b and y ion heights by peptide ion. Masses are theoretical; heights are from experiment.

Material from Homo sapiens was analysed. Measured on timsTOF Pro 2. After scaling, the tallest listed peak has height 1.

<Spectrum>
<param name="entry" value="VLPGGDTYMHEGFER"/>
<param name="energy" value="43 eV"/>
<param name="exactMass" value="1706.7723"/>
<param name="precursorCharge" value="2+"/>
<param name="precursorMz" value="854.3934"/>
<MZ>451.230 508.251 637.294 774.353 905.393 934.434 1169.504 1495.627</MZ>
<ab>0.44 0.37 0.78 0.56 1.00 0.51 0.43 0.44</ab>
<assignment>"y3" "y4" "y5" "y6" "y7" "b9" "y9" "y13"</assignment>
</Spectrum>

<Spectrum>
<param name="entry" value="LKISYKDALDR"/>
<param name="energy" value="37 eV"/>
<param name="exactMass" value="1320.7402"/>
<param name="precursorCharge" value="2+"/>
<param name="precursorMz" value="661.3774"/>
<MZ>242.186 589.294 605.366 717.389 848.488 880.452 967.484 1080.568</MZ>
<ab>0.87 0.94 0.51 1.00 0.52 0.68 0.59 0.65</ab>
<assignment>"b2" "y5" "b5" "y6" "b7" "y7" "y8" "y9"</assignment>
</Spectrum>

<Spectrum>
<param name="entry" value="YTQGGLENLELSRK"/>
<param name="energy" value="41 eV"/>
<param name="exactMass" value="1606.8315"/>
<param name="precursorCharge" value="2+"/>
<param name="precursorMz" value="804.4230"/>
<MZ>265.118 390.246 393.177 450.198 503.330 620.304 632.373 745.457 749.346 859.500 863.389 976.473 988.542 1101.626 1158.648 1215.669 1343.728</MZ>
<ab>0.21 0.37 1.00 0.32 0.50 0.34 0.44 0.66 0.52 0.62 0.68 0.08 0.17 0.70 0.55 0.36 0.56</ab>
<assignment>"b2" "y3" "b3" "b4" "y4" "b6" "y5" "y6" "b7" "y7" "b8" "b9" "y8" "y9" "y10" "y11" "y12"</assignment>
</Spectrum>

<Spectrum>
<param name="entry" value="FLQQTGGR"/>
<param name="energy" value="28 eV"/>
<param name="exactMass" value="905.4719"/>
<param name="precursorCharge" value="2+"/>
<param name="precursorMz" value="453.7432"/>
<MZ>232.140 261.160 389.218 517.277 518.268 618.325 646.327 675.346 759.411</MZ>
<ab>0.46 0.72 0.54 0.70 0.36 0.40 0.33 1.00 0.30</ab>
<assignment>"y2" "b2" "b3" "b4" "y5" "b5" "y6" "b6" "y7"</assignment>
</Spectrum>